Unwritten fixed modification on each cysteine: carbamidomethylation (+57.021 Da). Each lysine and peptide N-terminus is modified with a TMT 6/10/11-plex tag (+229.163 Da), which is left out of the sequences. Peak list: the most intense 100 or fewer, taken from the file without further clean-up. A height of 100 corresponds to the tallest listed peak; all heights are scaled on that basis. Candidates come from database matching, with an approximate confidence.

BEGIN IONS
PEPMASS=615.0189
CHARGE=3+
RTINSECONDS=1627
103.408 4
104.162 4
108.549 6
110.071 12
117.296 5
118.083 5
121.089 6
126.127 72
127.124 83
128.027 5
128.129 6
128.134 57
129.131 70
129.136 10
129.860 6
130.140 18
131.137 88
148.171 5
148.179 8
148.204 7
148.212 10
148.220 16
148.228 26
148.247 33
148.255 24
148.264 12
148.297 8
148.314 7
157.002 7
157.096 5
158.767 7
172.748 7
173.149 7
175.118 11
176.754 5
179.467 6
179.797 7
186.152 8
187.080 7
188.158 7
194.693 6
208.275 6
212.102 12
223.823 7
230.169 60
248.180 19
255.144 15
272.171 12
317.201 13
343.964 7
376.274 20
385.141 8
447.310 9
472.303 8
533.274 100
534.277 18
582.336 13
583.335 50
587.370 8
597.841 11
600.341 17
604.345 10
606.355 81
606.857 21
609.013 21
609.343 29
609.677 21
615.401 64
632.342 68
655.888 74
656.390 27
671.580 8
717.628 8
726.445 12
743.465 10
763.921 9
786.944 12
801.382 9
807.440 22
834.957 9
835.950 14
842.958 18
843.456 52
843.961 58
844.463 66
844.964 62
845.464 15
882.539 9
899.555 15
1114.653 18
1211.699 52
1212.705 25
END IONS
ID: STDVPNTGVNKPR
Probability correct: 0.99
Modified residues: only the fixed ones
Chemical formula: C73[13C]8H137N21[15N]2O25
Bonds covered: 8 of 12
From protein: Plakophilin 4 (PKP4, A0ABI7YIQ3)
Protein positions: 92-104
Taxon: Felis catus
Fragment ions: 533.274 [b3] | 131.137 [tag reporter] | 127.124 [tag reporter] | 606.355 [y9++] | 655.888 [y10++] | 126.127 [tag reporter] | 129.131 [tag reporter] | 632.342 [b4] | 230.169 [whole tag] | 128.134 [tag reporter] | 1211.699 [y9] | 609.343 [parent-NH3+++] | 656.390 [y10++ iso1] | 1212.705 [y9 iso1] | 606.857 [y9++ iso1] | 609.677 [parent-NH3+++ iso1] | 609.013 [parent-H2O+++] | 534.277 [b3 iso1] | 1114.653 [y8] | 130.140 [tag reporter] | 255.144 [y2-NH3] | 899.555 [y6] | 317.201 [b1] | 212.102 [PN internal] | 272.171 [y2] | 726.445 [y4-NH3] | 597.841 [y9-NH3++] | 175.118 [y1] | 604.345 [a4] | 129.136 [tag reporter] | 743.465 [y4] | 882.539 [y6-NH3] | 763.921 [y12++] | 834.957 [b12++] | 472.303 [NK internal] | 128.129 [tag reporter] | 157.096 [GV internal]

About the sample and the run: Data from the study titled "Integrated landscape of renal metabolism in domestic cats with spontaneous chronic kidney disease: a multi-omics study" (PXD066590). The material is from Felis catus. Experimental condition: material: kidney cortex. enzyme=trypsin. Mass spectrometer used: Orbitrap Fusion Lumos.